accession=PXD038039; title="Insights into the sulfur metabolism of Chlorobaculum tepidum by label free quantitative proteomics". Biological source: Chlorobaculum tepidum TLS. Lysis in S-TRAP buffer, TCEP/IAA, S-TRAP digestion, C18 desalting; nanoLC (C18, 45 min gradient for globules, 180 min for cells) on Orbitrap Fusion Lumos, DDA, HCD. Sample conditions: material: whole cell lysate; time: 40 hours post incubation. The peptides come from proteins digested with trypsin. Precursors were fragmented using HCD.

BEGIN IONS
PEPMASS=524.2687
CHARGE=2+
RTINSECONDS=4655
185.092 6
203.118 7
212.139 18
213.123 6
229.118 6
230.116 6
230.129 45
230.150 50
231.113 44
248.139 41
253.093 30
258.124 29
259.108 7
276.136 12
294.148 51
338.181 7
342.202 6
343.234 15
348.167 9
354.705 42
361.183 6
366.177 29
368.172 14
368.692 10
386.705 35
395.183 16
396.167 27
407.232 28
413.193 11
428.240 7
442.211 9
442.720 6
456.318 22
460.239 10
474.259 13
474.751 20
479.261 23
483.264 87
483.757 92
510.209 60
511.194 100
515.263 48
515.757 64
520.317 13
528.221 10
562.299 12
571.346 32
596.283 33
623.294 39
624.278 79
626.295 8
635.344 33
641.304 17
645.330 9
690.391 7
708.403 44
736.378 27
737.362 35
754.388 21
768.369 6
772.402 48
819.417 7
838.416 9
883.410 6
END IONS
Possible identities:
1. QFHDILM(ox)K 99%
Modifications: oxidation on M7
Formula: C47H74N12O13S
Mass error: +0.9 ppm
Share of listed intensity explained: 71%
Source protein: Bacteriochlorophyll a protein (fmoA, Q46393)
Location: 144-151
Residues the ladder does not order: M7-K8
Peak labels: 229.12 [int. DI]; 230.15 [y2-CH4SO]; 248.14 [a2]; 253.09 [int. HD]; 258.12 [b2-H2O]; 259.11 [b2-NH3]; 276.14 [b2]; 294.15 [y2]; 342.20 [int. DIL]; 343.23 [y3-CH4SO]; 354.71 [y6-CH4SO²⁺]; 366.18 [int. HDI]; 368.69 [b6-H2O²⁺]; 386.71 [y6²⁺]; 395.18 [b3-H2O]; 396.17 [b3-NH3]; 407.23 [y3]; 413.19 [b3]; 428.24 [y7-CH4SO²⁺]; 442.21 [b7-H2O²⁺]; 456.32 [y4-CH4SO]; 460.24 [y7²⁺]; 479.26 [int. HDIL]; 510.21 [b4-H2O]; 511.19 [b4-NH3]; 515.26 [precursor-H2O²⁺]; 515.76 [precursor-NH3²⁺]; 520.32 [y4]; 528.22 [b4]; 571.35 [y5-CH4SO]; 623.29 [b5-H2O]; 624.28 [b5-NH3]; 635.34 [y5]; 641.30 [b5]; 708.40 [y6-CH4SO]; 736.38 [b6-H2O]; 737.36 [b6-NH3]; 754.39 [b6]; 772.40 [y6]; 883.41 [b7-H2O]